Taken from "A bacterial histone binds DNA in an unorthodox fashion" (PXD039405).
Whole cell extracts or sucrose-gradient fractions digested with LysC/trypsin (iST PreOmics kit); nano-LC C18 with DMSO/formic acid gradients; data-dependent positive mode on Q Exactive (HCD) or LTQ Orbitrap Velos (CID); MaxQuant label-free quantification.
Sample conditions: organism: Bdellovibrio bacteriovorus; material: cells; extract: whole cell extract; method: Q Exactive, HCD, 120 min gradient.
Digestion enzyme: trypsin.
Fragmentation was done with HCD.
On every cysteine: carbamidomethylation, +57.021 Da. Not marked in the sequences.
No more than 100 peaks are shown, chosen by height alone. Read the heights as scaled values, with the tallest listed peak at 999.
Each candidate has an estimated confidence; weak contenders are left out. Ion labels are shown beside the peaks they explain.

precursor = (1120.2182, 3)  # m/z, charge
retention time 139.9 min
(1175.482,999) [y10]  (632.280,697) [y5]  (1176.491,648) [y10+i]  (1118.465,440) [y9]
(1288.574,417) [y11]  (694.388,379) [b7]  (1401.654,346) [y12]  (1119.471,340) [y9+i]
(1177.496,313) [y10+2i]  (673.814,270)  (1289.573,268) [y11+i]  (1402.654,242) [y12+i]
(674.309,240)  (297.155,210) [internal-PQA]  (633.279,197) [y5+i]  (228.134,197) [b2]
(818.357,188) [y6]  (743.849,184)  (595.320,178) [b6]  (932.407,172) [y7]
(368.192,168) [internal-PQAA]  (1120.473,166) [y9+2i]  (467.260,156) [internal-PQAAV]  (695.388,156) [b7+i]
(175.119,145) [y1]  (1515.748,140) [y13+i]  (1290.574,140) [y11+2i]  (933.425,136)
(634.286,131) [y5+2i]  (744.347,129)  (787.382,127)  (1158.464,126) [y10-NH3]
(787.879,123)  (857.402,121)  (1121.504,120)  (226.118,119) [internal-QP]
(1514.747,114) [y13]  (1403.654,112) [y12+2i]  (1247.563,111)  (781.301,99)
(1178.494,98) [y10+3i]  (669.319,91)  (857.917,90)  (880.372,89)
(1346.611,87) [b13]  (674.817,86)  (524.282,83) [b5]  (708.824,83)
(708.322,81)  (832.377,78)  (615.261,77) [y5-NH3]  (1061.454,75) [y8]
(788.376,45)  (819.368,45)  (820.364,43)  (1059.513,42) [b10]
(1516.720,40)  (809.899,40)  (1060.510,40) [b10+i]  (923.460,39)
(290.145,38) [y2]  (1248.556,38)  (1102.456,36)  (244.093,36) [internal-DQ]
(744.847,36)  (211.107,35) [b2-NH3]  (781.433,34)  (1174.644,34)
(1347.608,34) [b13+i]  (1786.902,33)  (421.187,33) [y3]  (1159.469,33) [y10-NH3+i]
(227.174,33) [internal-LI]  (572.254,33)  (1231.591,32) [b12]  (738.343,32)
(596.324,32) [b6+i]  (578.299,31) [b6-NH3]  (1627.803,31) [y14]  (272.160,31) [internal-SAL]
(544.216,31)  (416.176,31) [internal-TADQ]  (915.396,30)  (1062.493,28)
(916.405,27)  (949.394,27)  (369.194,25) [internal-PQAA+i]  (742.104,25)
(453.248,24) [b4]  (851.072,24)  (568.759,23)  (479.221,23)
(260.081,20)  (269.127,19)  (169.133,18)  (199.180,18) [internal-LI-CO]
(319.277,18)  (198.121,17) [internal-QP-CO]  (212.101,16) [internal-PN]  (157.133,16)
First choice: VQPQAAVSDYTADQVSALILIGGENWPNMDR (prob. 0.99)
PTMs: none | Chemical formula: C146H228N40O49S | Calculated monoisotopic mass: 3357.6300 Da | Precursor error: +0.8 ppm | Explained intensity: 74% | Bonds covered: 21 of 30 | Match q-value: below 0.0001 | Measured neutral mass: 3357.633 Da | Stretches of unproven order: V1-Q2, P3-Q4, S8-Y10, T11-A12, Q14-A17, P27-N28